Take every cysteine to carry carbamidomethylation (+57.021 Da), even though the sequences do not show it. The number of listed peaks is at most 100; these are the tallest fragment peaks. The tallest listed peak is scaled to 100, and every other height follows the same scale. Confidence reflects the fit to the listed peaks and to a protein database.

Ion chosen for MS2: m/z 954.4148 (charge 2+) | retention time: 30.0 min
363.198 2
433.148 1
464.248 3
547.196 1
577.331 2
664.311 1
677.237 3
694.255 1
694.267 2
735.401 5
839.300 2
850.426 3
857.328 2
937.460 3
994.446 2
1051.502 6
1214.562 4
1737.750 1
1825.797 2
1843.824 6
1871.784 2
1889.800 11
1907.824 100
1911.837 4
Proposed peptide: M(+15.99)GGGNNFYNSDGTLTSTR (secure, 99%)
Elemental formula: C77H118N24O31S; Error: +1.8 ppm; Intensity explained: 81%; Bond coverage: 10 of 17; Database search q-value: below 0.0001; Observed mass: 1906.815 Da; Residues the ladder does not order: M1-N5, G12-T13, S16-R18
Annotation: p (1907.824) | y(10) (1051.502) | y(7) (735.401) | y(11) (1214.562) | y(9) (937.460) | y(8) (850.426) | y(4) (464.248) | b(7)-NH3 (677.237) | y(3) (363.198) | y(5) (577.331) | b(8)-H2O (839.300) | b(8) (857.328) | b(6) (547.196) | b(7) (694.255) | b(5) (433.148)

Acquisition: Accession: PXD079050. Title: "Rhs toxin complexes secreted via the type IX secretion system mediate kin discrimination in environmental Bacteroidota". Taxon: Chryseobacterium nematophagum. Recorded for this sample: material: culture supernatant (secreted proteins); genotype: wild type; time: overnight culture; extract: TCA precipitation. The protein sample was treated with trypsin for digestion. MS used: timsTOF HT.